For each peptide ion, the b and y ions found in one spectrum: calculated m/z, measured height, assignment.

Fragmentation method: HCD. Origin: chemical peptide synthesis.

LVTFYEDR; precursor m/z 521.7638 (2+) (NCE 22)
```text
m/z = 175.119; height = 20; label = y1
m/z = 213.160; height = 749; label = b2
m/z = 290.146; height = 30; label = y2
m/z = 314.207; height = 130; label = b3
m/z = 415.688; height = 240; label = y6^2+
m/z = 419.188; height = 60; label = y3
m/z = 461.276; height = 10; label = b4
m/z = 465.222; height = 20; label = y7^2+
m/z = 582.252; height = 250; label = y4
m/z = 729.320; height = 180; label = y5
m/z = 830.368; height = 999; label = y6
m/z = 929.436; height = 40; label = y7
```

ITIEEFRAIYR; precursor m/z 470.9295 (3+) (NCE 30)
```text
m/z = 175.119; height = 90; label = y1
m/z = 215.139; height = 110; label = b2
m/z = 413.240; height = 80; label = y6^2+
m/z = 477.761; height = 90; label = y7^2+
m/z = 522.303; height = 20; label = y4
m/z = 542.283; height = 220; label = y8^2+
m/z = 598.825; height = 819; label = y9^2+
m/z = 649.349; height = 999; label = y10^2+
```

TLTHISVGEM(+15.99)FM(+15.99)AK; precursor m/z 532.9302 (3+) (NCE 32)
```text
m/z = 147.113; height = 470; label = y1
m/z = 215.139; height = 320; label = b2
m/z = 218.150; height = 290; label = y2
m/z = 327.184; height = 120; label = b6^2+
m/z = 330.148; height = 180; label = y5^2+
m/z = 365.185; height = 320; label = y3
m/z = 394.669; height = 30; label = y6^2+
m/z = 423.180; height = 50; label = y7^2+
m/z = 453.246; height = 410; label = b4
m/z = 469.751; height = 30; label = b9^2+
m/z = 472.714; height = 30; label = y8^2+
m/z = 512.254; height = 999; label = y4
m/z = 543.268; height = 30; label = b10^2+
m/z = 566.330; height = 410; label = b5
m/z = 641.302; height = 100; label = y11^2+
m/z = 653.362; height = 709; label = b6
m/z = 659.289; height = 779; label = y5
m/z = 691.826; height = 270; label = y12^2+
m/z = 752.430; height = 140; label = b7
m/z = 788.332; height = 160; label = y6
m/z = 809.452; height = 330; label = b8
m/z = 845.353; height = 709; label = y7
m/z = 938.494; height = 210; label = b9
m/z = 944.422; height = 100; label = y8
m/z = 1031.454; height = 270; label = y9
m/z = 1144.538; height = 150; label = y10
```

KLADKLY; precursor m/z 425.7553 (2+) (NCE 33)
```text
m/z = 182.081; height = 547; label = y1
m/z = 242.186; height = 113; label = b2
m/z = 295.165; height = 113; label = y2
m/z = 313.223; height = 75; label = b3
m/z = 335.218; height = 38; label = b6^2+
m/z = 423.260; height = 132; label = y3
m/z = 428.250; height = 999; label = b4
m/z = 538.287; height = 75; label = y4
m/z = 556.345; height = 283; label = b5
m/z = 609.324; height = 264; label = y5
m/z = 669.429; height = 113; label = b6
m/z = 722.408; height = 151; label = y6
```

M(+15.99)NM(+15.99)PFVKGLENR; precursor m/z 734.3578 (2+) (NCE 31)
```text
m/z = 175.119; height = 85; label = y1
m/z = 262.086; height = 339; label = b2
m/z = 289.162; height = 220; label = y2
m/z = 409.121; height = 271; label = b3
m/z = 418.204; height = 68; label = y3
m/z = 530.301; height = 203; label = y9^2+
m/z = 531.289; height = 34; label = y4
m/z = 588.310; height = 474; label = y5
m/z = 603.819; height = 135; label = y10^2+
m/z = 653.242; height = 34; label = b5
m/z = 660.840; height = 68; label = y11^2+
m/z = 716.405; height = 372; label = y6
m/z = 752.311; height = 34; label = b6
m/z = 815.473; height = 169; label = y7
m/z = 962.542; height = 85; label = y8
m/z = 1059.595; height = 999; label = y9
m/z = 1206.630; height = 34; label = y10
```

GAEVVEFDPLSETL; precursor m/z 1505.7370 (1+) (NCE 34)
```text
m/z = 129.066; height = 250; label = b2
m/z = 132.102; height = 20; label = y1
m/z = 233.150; height = 230; label = y2
m/z = 258.108; height = 879; label = b3
m/z = 357.177; height = 999; label = b4
m/z = 362.192; height = 10; label = y3
m/z = 449.224; height = 60; label = y4
m/z = 456.245; height = 310; label = b5
m/z = 562.308; height = 30; label = y5
m/z = 585.288; height = 160; label = b6
m/z = 659.361; height = 609; label = y6
m/z = 732.356; height = 50; label = b7
m/z = 774.388; height = 30; label = y7
m/z = 847.383; height = 30; label = b8
m/z = 1057.520; height = 20; label = b10
```